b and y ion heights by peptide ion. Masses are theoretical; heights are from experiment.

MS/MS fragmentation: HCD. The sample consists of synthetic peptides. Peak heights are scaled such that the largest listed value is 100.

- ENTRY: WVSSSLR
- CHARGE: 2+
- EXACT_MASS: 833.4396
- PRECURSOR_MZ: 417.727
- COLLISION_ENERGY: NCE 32
m/z,relative abundance %,Annotation
175.119,14,y1
231.637,1,y4++
286.155,8,b2
288.203,5,y2
324.687,1,y6++
373.187,1,b3
375.235,4,y3
462.267,12,y4
549.299,100,y5
648.367,38,y6

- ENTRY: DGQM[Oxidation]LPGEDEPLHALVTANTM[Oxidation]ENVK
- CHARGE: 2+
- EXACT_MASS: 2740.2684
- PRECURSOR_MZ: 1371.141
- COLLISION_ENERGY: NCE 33
m/z,relative abundance %,Annotation
147.113,13,y1
173.056,12,b2
301.114,50,b3
360.224,20,y3
448.150,100,b4
561.234,19,b5
1023.478,22,y9
1091.028,20,y20++
1122.546,21,y10
1235.630,18,y11
1306.667,23,y12

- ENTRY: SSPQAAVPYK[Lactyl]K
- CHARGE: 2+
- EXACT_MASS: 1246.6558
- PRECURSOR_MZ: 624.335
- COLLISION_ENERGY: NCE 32
m/z,relative abundance %,Annotation
147.113,25,y1
175.071,7,b2
272.124,1,b3
347.229,22,y2
400.183,1,b4
471.220,1,b5
510.292,8,y3
537.303,65,y9++
542.257,5,b6
607.345,100,y4
641.325,3,b7
706.413,13,y5
777.451,19,y6
848.488,52,y7
976.546,9,y8
1073.599,1,y9

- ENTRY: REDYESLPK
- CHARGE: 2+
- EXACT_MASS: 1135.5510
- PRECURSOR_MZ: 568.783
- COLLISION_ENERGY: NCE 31
m/z,relative abundance %,Annotation
147.113,25,y1
244.166,100,y2
286.151,3,b2
347.146,3,b5++
357.250,3,y3
390.662,2,b6++
401.178,8,b3
444.282,5,y4
564.241,4,b4
573.324,1,y5
693.284,8,b5
736.388,1,y6
780.316,25,b6
851.415,1,y7
893.400,53,b7
980.457,1,y8
990.453,1,b8

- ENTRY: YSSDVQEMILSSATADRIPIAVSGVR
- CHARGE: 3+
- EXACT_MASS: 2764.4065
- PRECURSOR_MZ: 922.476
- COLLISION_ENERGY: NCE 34
m/z,relative abundance %,Annotation
175.119,21,y1
251.103,22,b2
338.135,2,b3
418.241,4,y4
453.162,27,b4
534.338,31,y10++
552.230,3,b5
588.346,3,y6
677.894,5,y13++
680.289,5,b6
713.412,8,y14++
756.928,19,y15++
798.483,19,y8
800.444,43,y16++
809.331,4,b7
856.986,56,y17++
911.567,5,y9
913.528,46,y18++
979.049,69,y19++
1043.570,84,y20++
1067.668,7,y10
1107.599,100,y21++
1157.133,25,y22++
1214.647,13,y23++
1258.163,23,y24++
1301.679,11,y25++

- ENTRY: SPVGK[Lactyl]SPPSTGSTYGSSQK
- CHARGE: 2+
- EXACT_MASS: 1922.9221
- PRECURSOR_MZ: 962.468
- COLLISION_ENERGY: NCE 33
m/z,relative abundance %,Annotation
147.113,8,y1
185.092,21,b2
284.160,16,b3
341.182,21,b4
362.203,5,y3
449.235,7,y4
506.257,15,y5
541.298,21,b5
628.330,15,b6
648.807,27,y13++
669.320,11,y6
770.368,8,y7
914.421,16,y9
1015.469,7,y10
1102.501,13,y11
1199.554,31,y12
1296.607,100,y13
1383.639,34,y14
1640.776,10,y16

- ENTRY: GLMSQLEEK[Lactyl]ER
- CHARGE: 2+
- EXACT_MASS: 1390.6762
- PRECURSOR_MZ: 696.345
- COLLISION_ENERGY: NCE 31
m/z,relative abundance %,Annotation
171.113,44,b2
175.119,34,y1
302.153,19,b3
304.162,11,y2
389.185,9,b4
502.256,4,y7++
504.278,20,y3
517.244,5,b5
630.328,4,b6
633.320,41,y4
759.371,3,b7
762.363,93,y5
875.447,100,y6
1003.505,35,y7
1090.537,88,y8
1221.578,12,y9

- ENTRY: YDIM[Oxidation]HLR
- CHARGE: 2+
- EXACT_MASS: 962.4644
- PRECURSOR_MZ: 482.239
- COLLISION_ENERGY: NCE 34
m/z,relative abundance %,Annotation
175.119,100,y1
279.098,53,b2
286.652,8,y4++
288.203,37,y2
343.194,22,y5++
392.182,8,b3
400.708,19,y6++
425.262,75,y3
572.297,50,y4
685.381,31,y5
800.408,37,y6

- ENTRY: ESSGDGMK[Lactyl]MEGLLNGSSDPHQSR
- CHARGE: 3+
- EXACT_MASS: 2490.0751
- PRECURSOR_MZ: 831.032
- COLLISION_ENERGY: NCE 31
m/z,relative abundance %,Annotation
175.119,78,y1
217.082,14,b2
262.151,23,y2
312.664,22,y5++
390.210,17,y3
413.694,2,y7++
476.162,1,b5
485.720,5,y9++
533.184,1,b6
542.742,4,y10++
624.321,100,y5
664.224,2,b7
684.337,15,y13++
748.858,6,y14++
826.380,14,y7
864.340,2,b8
913.412,8,y8
914.436,19,y16++
970.434,31,y9
979.957,3,y17++
995.381,2,b9
1008.467,11,y18++
1084.477,29,y10
1094.491,4,y20++
1124.423,3,b10
1181.445,1,b11
1197.561,6,y11
1294.529,1,b12
1310.645,3,y12
1367.666,1,y13
1496.709,3,y14